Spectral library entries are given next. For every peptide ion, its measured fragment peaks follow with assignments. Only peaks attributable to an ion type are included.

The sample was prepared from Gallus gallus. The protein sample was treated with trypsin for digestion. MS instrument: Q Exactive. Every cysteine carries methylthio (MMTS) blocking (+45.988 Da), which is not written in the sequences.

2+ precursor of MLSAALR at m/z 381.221
```
ion at 104.053, 475 imm. M
ion at 159.077, 56 int SA
ion at 175.119, 288 y1
ion at 183.113, 33 int LS-H2O
ion at 185.128, 42 int AL
ion at 201.124, 36 int LS
ion at 217.137, 779 a2
ion at 230.113, 140 int SAA
ion at 245.133, 74 b2
ion at 271.176, 101 y2-NH3
ion at 288.203, 34 y2
ion at 342.211, 72 y3-NH3
ion at 359.242, 89 y3
ion at 430.277, 103 y4
ion at 517.310, 1000 y5
ion at 612.380, 51 y6-H2O
ion at 630.393, 346 y6
```
Estimated confidence: almost certain, 99%

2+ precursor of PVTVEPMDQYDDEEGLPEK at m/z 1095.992
```
ion at 147.113, 89 y1
ion at 169.134, 526 a2
ion at 173.129, 208 int VT-CO
ion at 197.129, 466 b2
ion at 201.121, 293 int VT
ion at 227.103, 128 int EP
ion at 276.156, 65 y2
ion at 280.166, 365 b3-H2O
ion at 298.176, 706 b3
ion at 330.167, 126 int TVE
ion at 344.128, 82 int PMD
ion at 369.250, 134 a4
ion at 373.208, 766 y3
ion at 379.234, 302 b4-H2O
ion at 397.245, 238 b4
ion at 472.187, 115 int PMDQ
ion at 498.293, 164 a5
ion at 508.276, 99 b5-H2O
ion at 526.288, 382 b5
ion at 543.314, 138 y5
ion at 672.356, 86 y6
ion at 801.399, 101 y7
ion at 833.349, 281 y14^2
ion at 916.426, 107 y8
ion at 1031.453, 122 y9
ion at 1194.510, 116 y10
ion at 1322.573, 102 y11
ion at 1437.599, 105 y12
ion at 1665.692, 1000 y14
ion at 1794.739, 170 y15
```
Estimated confidence: almost certain, 99%

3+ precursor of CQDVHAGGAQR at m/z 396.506
```
ion at 110.072, 1000 imm. H
ion at 122.010, 454 a1
ion at 175.119, 233 y1
ion at 237.133, 118 int VH
ion at 348.680, 867 y7^2
ion at 352.161, 154 int DVH
ion at 398.213, 174 y8^2
ion at 431.234, 127 y4
ion at 455.728, 237 y9^2
ion at 488.258, 719 y5
ion at 511.245, 488 y10-NH3^2
ion at 559.295, 997 y6
```
Estimated confidence: almost certain, 99%